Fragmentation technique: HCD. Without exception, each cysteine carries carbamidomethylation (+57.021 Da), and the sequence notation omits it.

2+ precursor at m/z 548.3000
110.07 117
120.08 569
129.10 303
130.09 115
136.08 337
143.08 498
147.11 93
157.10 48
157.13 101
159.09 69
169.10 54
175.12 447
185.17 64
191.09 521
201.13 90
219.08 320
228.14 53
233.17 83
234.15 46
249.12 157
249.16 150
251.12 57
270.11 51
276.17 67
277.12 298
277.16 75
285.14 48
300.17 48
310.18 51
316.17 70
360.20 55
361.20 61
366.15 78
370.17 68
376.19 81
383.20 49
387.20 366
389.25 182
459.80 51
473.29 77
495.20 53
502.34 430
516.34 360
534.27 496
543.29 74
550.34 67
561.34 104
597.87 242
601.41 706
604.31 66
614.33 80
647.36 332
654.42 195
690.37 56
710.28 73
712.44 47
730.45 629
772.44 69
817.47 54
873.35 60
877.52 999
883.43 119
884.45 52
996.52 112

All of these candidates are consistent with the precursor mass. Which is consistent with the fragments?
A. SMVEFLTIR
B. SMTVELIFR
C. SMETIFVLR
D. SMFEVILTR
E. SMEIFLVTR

Option D: SMFEVILTR.

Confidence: 99%
Marked peaks:
- imm F, 120.08
- y1, 175.12
- a2, 191.09
- b2, 219.08
- int. FE-CO, 249.12
- y2, 276.17
- int. FE, 277.12
- b3, 366.15
- int. FEV, 376.19
- y3, 389.25
- b4, 495.20
- y4, 502.34
- y5, 601.41
- y6-H2O, 712.44
- y6, 730.45
- y7, 877.52